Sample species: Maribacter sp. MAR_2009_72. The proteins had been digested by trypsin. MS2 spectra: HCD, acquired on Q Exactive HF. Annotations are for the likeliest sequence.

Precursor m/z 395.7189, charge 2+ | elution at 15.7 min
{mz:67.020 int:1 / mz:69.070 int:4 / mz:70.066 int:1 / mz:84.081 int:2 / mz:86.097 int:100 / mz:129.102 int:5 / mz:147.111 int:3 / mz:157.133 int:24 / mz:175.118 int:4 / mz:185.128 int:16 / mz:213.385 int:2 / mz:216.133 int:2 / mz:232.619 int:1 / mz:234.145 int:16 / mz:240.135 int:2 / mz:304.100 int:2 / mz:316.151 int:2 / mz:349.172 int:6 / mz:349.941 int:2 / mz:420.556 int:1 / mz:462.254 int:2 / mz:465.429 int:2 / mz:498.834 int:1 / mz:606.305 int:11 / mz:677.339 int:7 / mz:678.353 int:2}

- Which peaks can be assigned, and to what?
  147.11 → y1 +K
234.15 → y2 +S
349.17 → y3 +D
462.25 → y4 +I
606.31 → y6 +GS
677.34 → y7 +A
185.13 → b2 +IA
129.10 → y1-H2O
216.13 → y2-H2O
157.13 → a2
316.15 → int SID
84.08 → imm(K-NH3)
86.10 → imm(L/I)

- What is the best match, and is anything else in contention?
  IAGSIDSK (high, 99%)

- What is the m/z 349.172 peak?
  The peak at m/z 349.172 belongs to y3, i.e. the last 3 residues (DSK), charge 1+.

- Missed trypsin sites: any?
  No site was missed.

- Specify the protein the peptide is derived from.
  Uncharacterized protein (SAMN05192540_0664, A0A1H4JZP9, Maribacter dokdonensis), residues 228 to 235; number of other genes with the same peptide: 1.

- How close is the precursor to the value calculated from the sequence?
  The mass error is 0.0 ppm, as the calculated m/z is 395.7189.